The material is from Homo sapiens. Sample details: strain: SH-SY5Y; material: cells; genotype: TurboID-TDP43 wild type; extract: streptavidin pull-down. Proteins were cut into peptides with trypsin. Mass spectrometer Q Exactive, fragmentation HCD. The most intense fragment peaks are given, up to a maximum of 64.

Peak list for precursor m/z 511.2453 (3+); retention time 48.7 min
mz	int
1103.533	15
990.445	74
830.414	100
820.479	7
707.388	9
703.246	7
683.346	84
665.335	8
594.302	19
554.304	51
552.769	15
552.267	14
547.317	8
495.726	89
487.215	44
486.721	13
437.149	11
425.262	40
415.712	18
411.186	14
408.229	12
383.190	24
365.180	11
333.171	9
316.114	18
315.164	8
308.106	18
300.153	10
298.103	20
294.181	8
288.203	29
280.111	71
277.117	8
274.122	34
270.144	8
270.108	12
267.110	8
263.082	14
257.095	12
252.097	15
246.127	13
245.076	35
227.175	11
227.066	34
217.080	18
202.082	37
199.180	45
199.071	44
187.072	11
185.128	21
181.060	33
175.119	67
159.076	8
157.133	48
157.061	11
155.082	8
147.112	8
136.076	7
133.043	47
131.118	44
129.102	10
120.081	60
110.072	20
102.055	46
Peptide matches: {"EDALIC[Carbamidomethyl]FEEHIR": "99%"}
Modified residues: carbamidomethylation on C6
Monoisotopic mass: 1530.7137 Da
Error: +0.3 ppm
Share of listed intensity explained: 78%
Cleavages seen: 10 of 11
Order taken from the database: E1-D2
Interpreted peaks:
175.119 y1
288.203 y2
425.262 y3
554.304 y4
683.346 y5
830.414 y6
415.712 y6^2
990.445 y7
495.726 y7^2
1103.533 y8
552.267 y8^2
245.076 b2
316.114 b3
665.335 y5-18
333.171 y5-18^2
486.721 y7-18^2
487.215 y7-17^2
227.066 b2-18
298.103 b3-18
411.186 b4-18
102.055 a1
217.080 a2
157.133 int(AL-28)
159.076 int(DA-28)
185.128 int(AL)
187.072 int(DA)
199.180 int(LI-28)
227.175 int(LI)
246.127 int(IC[Carbamidomethyl]-28)
267.110 int(EH)
274.122 int(IC[Carbamidomethyl])
277.117 int(FE)
280.111 int(C[Carbamidomethyl]F-28)
300.153 int(DAL)
308.106 int(C[Carbamidomethyl]F)
437.149 int(C[Carbamidomethyl]FE)
110.072 Imm-H
120.081 Imm-F
133.043 Imm-C(cam)
552.769 y8^2 13C